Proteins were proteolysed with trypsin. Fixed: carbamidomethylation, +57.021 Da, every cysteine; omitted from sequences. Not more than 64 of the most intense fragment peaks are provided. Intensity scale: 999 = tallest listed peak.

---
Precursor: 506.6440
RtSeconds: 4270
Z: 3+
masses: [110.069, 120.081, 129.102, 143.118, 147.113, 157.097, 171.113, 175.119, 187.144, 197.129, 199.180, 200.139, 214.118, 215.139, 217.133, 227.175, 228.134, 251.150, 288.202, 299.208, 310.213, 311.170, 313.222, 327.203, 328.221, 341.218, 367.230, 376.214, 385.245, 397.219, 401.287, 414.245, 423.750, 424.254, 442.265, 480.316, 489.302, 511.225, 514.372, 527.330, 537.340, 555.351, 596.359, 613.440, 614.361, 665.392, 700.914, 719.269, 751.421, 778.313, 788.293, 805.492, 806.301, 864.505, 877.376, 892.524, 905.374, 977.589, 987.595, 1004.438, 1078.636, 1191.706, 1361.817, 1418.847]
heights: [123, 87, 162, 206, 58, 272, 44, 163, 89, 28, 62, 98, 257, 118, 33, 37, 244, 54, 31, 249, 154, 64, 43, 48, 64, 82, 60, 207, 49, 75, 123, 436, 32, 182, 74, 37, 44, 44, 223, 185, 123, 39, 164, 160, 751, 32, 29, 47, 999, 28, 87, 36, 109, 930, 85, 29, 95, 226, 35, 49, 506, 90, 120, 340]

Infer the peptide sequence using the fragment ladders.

Charge 3+ and m/z 506.6440 put the neutral mass of the precursor at 1516.910 Da.

The y series is read from the C-terminus and starts from water plus a proton (19.018):
y1 175.119: +156.101 = R
y? 414.245: +239.126 = a gap (residues unknown)
y? 527.330: +113.085 = L/I
y? 614.361: +87.031 = S
y? 751.421: +137.060 = H
y? 864.505: +113.084 = L/I
y? 977.589: +113.084 = L/I
y? 1078.636: +101.047 = T
y? 1361.817: +283.181 = a gap (residues unknown)
y? 1418.847: +57.030 = G
Delta mass, final y ion to intact peptide (MH+): 99.07 = V

Reading the b ions from the N-terminus, with a proton (1.007) as the start:
b? 157.097: +156.090 = a gap, perhaps R, or G + V
b? 214.118: +57.021 = G
b? 327.203: +113.085 = L/I

The complement of y 1078.636 lies 113.09 from b 327.203: L/I

Sequence with mass gaps: VGGLLTLLHSL{239.126}R. Leu and Ile weigh the same, so both are written L.

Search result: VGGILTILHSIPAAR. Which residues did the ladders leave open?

The gap of 239.126 is PAA, calculated 239.127.
The whole peptide comes to 1516.909 Da, against 1516.910 measured.

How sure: almost certain
Assigned peaks: [(110.069, "imm. H"), (129.102, "a2"), (143.118, "int(GI-CO)"), (157.097, "b2"), (171.113, "int(GI)"), (175.119, "y1"), (187.144, "int(LT-CO)"), (197.129, "int(LT-H2O)"), (199.180, "int(IL-CO)"), (214.118, "b3"), (215.139, "int(LT)"), (227.175, "int(IL)"), (228.134, "int(GGI)"), (251.150, "int(LH)"), (299.208, "a4"), (310.213, "int(ILT-H2O)"), (327.203, "b4"), (328.221, "int(ILT)"), (341.218, "int(GGIL)"), (376.214, "y7 2+"), (385.245, "int(GILT)"), (397.219, "y4-NH3"), (414.245, "y4"), (423.750, "y8-H2O 2+"), (489.302, "y9 2+"), (527.330, "y5"), (596.359, "y11 2+"), (614.361, "y6"), (751.421, "y7"), (864.505, "y8"), (977.589, "y9"), (1078.636, "y10"), (1361.817, "y13"), (1418.847, "y14")]